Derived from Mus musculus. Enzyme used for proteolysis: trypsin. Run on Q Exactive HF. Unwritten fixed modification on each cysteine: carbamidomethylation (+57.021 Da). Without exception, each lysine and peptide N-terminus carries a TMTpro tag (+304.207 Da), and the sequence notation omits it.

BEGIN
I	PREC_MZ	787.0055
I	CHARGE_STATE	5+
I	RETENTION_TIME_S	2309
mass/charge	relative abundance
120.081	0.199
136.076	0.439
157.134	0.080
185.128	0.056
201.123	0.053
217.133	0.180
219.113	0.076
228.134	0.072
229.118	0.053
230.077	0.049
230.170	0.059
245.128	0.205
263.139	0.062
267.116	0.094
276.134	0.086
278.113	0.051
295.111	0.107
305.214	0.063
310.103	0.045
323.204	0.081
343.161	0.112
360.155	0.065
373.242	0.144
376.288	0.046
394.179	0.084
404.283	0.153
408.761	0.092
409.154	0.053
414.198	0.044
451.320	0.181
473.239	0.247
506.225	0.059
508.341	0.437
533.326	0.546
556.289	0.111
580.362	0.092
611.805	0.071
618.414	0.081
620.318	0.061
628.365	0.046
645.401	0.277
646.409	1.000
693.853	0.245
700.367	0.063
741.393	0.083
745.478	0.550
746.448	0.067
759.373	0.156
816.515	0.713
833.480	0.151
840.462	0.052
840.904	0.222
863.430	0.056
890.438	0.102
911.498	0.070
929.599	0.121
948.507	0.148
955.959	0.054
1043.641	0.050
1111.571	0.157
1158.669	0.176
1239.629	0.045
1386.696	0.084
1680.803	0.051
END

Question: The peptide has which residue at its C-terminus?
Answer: Residue: lysine (K).

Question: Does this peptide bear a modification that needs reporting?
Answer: No, none.

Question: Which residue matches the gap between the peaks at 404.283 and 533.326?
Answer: The observed gap, 129.043, agrees with the residue mass of glutamate (E), 129.043.

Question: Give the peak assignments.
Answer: Imm-F (120.081), Imm-Y (136.076), internal AI-CO (157.134), internal AI (185.128), internal ID-CO (201.123), internal PF-CO (217.133), internal IN (228.134), internal ID (229.118), internal ND (230.077), internal PF (245.128), internal VY (263.139), internal YM-CO (267.116), internal FQ (276.134), internal NY (278.113), internal YM (295.111), tag ion (305.214), y3^2+ (323.204), internal IND (343.161), internal DPF (360.155), a1 (376.288), internal YMV (394.179), b1 (404.283), internal NYM (409.154), internal AIND (414.198), y1 (451.320), internal DPFI (473.239), internal DLNY (506.225), y2 (508.341), b2 (533.326), y7^2+ (556.289), y8-NH3^2+ (611.805), a3 (618.414), y8^2+ (620.318), y3 (645.401), b3 (646.409), y9^2+ (693.853), internal PFIDLN (700.367), b4 (745.478), y4 (746.448), y10^2+ (759.373), b5 (816.515), y5 (833.480), y11^2+ (840.904), y12^2+ (890.438), b6 (929.599), y6 (948.507), y13^2+ (955.959), b7 (1043.641), y7 (1111.571), b8 (1158.669), y8 (1239.629), y9 (1386.696), y11 (1680.803)

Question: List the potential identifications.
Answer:
#1 VEIVAINDPFIDLNYMVYMFQYDSTHGK - 99%

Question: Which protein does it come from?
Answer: Glyceraldehyde-3-phosphate dehydrogenase (Gapdh, P16858), residues 26 to 53 (shared; other genes: 2).

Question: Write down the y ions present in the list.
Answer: y1, y2, y3, y4, y5, y6, y7, y8, y9, y10, y11, y12 and y13.

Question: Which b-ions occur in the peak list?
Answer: b1, b2, b3, b4, b5, b6, b7 and b8.

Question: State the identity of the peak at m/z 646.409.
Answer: Peak m/z 646.409 -> b3: the first 3 residues (VEI), charge 1+.